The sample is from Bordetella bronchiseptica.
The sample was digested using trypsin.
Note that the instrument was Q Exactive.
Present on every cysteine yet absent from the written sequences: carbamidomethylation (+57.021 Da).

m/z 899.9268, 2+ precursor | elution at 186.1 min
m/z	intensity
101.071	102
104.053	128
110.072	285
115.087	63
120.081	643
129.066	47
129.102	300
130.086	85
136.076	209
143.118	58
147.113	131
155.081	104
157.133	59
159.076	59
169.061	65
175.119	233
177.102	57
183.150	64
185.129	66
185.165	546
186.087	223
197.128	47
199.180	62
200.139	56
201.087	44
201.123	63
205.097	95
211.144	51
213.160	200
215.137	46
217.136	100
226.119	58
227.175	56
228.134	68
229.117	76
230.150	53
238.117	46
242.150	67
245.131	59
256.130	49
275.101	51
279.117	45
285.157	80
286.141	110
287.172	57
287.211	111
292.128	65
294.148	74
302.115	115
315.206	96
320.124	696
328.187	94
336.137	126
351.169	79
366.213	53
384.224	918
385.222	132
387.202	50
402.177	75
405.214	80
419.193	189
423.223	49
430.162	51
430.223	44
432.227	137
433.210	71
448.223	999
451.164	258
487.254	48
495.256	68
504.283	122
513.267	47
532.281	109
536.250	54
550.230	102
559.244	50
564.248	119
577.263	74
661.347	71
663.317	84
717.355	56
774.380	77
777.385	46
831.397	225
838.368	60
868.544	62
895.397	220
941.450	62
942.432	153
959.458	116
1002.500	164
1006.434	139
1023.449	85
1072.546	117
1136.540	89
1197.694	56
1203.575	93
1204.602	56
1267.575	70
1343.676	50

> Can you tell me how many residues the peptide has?
It has 17 residues.

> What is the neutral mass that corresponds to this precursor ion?
In daltons, 1797.839, from (m/z − 1.00728) × 2.

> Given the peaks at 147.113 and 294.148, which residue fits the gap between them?
Taking the difference yields 147.035, in agreement with methionine (M) with oxidation, residue mass 147.035.

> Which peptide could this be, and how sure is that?
VIDGFMIQGGGFEPGM[Oxidation]K, probability 99%

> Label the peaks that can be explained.
101.071 -> immonium Q, 104.053 -> immonium M, 120.081 -> immonium F, 129.102 -> y1-H2O, 130.086 -> y1-NH3, 147.113 -> y1, 185.165 -> a2, 213.160 -> b2, 230.150 -> y2-CH4SO, 286.141 -> internal IDG, 287.172 -> y3-CH4SO, 294.148 -> y2, 302.115 -> internal PGM[Oxidation], 320.124 -> internal DGF, 328.187 -> b3, 336.137 -> internal GFM, 351.169 -> y3, 384.224 -> y4-CH4SO, 433.210 -> internal IDGF, 448.223 -> y4, 451.164 -> internal DGFM, 504.283 -> a5, 513.267 -> y5-CH4SO, 532.281 -> b5, 577.263 -> y5, 663.317 -> b6, 717.355 -> y7-CH4SO, 774.380 -> y8-CH4SO, 831.397 -> y9-CH4SO, 838.368 -> y8, 895.397 -> y9, 959.458 -> y10-CH4SO, 1006.434 -> y10-NH3, 1023.449 -> y10, 1072.546 -> y11-CH4SO, 1136.540 -> y11, 1203.575 -> y12-CH4SO, 1267.575 -> y12

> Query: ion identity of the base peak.
Identity of m/z 448.223: y4 - the last 4 residues (PGMK), charge 1+.